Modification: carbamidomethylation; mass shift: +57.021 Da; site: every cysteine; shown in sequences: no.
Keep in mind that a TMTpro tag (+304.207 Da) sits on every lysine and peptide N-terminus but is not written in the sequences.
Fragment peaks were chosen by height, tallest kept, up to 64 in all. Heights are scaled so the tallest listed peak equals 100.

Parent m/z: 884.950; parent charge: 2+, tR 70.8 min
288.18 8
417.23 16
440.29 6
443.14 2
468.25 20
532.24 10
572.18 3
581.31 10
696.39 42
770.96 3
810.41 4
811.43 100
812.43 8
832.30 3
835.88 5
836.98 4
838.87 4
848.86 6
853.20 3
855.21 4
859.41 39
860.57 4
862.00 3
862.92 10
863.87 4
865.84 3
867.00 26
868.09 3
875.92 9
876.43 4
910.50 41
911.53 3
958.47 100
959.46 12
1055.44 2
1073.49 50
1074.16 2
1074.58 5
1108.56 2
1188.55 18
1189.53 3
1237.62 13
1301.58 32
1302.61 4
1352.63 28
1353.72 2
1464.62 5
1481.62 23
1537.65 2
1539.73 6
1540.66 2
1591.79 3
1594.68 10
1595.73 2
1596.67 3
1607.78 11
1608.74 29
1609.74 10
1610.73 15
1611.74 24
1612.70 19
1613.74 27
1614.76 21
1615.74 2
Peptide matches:
  YLDDVPTEDEIR (confidence 99%)
PTMs: only the fixed ones; Calculated mass: 1767.8851 Da; Share of listed intensity explained: 69%; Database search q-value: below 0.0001; Residues whose order the peaks leave open: P6-T7
Peak labels:
  288.18 y2
  417.23 y3
  532.24 y4
  859.41 y7
  958.47 y8
  1073.49 y9
  1188.55 y10
  1301.58 y11
  468.25 b1
  581.31 b2
  696.39 b3
  811.43 b4
  910.50 b5
  1108.56 b7
  1237.62 b8
  1352.63 b9
  1481.62 b10
  1594.68 b11
  1055.44 y9-H2O
  1464.62 b10-NH3
  440.29 a1
  875.92 parent-H2O++
  812.43 b4 M+1
  860.57 y7 M+1
  911.53 b5 M+1
  959.46 y8 M+1
  1189.53 y10 M+1
  1302.61 y11 M+1
  1353.72 b9 M+1
  1595.73 b11 M+1

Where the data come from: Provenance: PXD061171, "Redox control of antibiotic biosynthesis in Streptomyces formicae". Sampled organism(s): Streptomyces formicae. Sample conditions: material: whole-cell biomass; medium: SFM agar; time: 5 days growth. The proteins were cleaved with trypsin. Instrument = Orbitrap Eclipse; fragmentation = CID. Low-resolution MS/MS; allow 0.5 m/z on fragment masses.